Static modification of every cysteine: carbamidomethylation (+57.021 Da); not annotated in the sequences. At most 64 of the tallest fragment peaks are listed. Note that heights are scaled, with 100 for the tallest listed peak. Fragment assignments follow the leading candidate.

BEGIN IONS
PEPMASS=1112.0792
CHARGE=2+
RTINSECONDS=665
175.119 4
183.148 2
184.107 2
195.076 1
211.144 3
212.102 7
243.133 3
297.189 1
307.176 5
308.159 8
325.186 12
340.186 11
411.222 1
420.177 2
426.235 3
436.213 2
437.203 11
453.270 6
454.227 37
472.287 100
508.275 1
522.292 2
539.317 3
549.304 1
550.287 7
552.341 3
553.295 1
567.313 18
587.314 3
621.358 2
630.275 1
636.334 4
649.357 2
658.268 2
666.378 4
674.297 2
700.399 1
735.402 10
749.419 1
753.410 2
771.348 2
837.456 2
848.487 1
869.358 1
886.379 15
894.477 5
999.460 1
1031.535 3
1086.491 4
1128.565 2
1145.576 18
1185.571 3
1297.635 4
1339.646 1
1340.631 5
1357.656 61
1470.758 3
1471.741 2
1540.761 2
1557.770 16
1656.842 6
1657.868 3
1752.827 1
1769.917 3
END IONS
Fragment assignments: 175.119 y1 +R, 472.287 y4 +PSL, 587.314 y5 +D, 700.399 y6 +I, 837.456 y7 +H, 894.477 y8 +G, 1031.535 y9 +H, 1145.576 y10 +N, 1357.656 y12 +PD, 1557.770 y14 +SI, 1656.842 y15 +V, 1769.917 y16 +I, 212.102 b2 +NP, 325.186 b3 +L, 454.227 b4 +E, 567.313 b5 +I, 666.378 b6 +V, 753.410 b7 +S, 1339.646 y12-H2O, 1340.631 y12-NH3, 1540.761 y14-NH3, 195.076 b2-NH3, 307.176 b3-H2O, 308.159 b3-NH3, 436.213 b4-H2O, 437.203 b4-NH3, 549.304 b5-H2O, 550.287 b5-NH3, 649.357 b6-NH3, 735.402 b7-H2O, 848.487 b8-H2O, 184.107 a2, 297.189 a3, 426.235 a4, 539.317 a5, 183.148 internal PL-CO, 211.144 internal PL, 243.133 internal LE, 340.186 internal PLE, 453.270 internal PLEI, 552.341 internal PLEIV, 658.268 internal PDNHGH
Leading candidate: NPLEIVSIPDNHGHIDPSLR
Est. probability: 99%
Modified residues: none
Elemental formula: C97H155N29O31
Error: -0.2 ppm
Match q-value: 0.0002
Measured neutral mass: 2222.144 Da
Order not fixed by the main ion series: N1-P2, P9-D10, P17-L19

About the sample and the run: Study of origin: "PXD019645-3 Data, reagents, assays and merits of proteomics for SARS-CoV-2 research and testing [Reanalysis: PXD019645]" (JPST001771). Conditions of this sample: material: cells. Proteins were digested with trypsin. The measurements were made on Orbitrap Fusion Lumos.